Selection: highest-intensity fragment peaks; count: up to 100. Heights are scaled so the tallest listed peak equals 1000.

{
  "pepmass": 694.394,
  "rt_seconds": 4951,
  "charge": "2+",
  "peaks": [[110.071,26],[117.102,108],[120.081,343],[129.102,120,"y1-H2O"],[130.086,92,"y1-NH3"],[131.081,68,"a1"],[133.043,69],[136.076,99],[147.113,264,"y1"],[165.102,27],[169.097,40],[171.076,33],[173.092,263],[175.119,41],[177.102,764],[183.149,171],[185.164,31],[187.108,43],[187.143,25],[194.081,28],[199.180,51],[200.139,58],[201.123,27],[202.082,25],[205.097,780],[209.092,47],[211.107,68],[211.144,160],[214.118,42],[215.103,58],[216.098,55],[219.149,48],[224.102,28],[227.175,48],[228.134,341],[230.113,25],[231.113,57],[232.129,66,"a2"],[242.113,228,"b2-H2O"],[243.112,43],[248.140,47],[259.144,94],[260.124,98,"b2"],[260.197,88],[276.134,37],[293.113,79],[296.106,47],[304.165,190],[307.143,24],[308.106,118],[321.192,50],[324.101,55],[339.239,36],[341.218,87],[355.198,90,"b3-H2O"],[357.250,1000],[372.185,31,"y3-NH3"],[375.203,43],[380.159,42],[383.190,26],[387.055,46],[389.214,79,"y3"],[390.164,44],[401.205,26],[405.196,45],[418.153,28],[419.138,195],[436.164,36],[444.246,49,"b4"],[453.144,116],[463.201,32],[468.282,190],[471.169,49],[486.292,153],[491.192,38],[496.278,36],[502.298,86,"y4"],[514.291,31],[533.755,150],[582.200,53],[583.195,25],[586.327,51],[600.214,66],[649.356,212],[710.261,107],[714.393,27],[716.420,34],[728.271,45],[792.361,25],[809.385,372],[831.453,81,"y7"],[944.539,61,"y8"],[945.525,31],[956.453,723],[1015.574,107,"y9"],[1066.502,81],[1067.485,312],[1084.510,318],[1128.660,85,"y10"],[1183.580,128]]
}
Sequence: (+57.02)-TTIAIDTILNQK
Assignment confidence: very low
Observed mass: 1386.773 Da

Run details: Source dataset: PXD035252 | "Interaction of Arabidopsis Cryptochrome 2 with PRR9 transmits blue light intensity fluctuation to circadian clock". Organism(s): Arabidopsis thaliana. The sample: genotype: PRR9:PRR9-GFP transgenic; material: seedlings; treatment: blue light 40 µmol m-2 s-1; time: 5 h blue light from ZT0 (ZT5); medium: MS medium with 3% sucrose; extract: GFP-Trap immunoprecipitation of PRR9-GFP, on-bead trypsin digest. Digestion: trypsin. These are HCD spectra acquired on Orbitrap Fusion Lumos.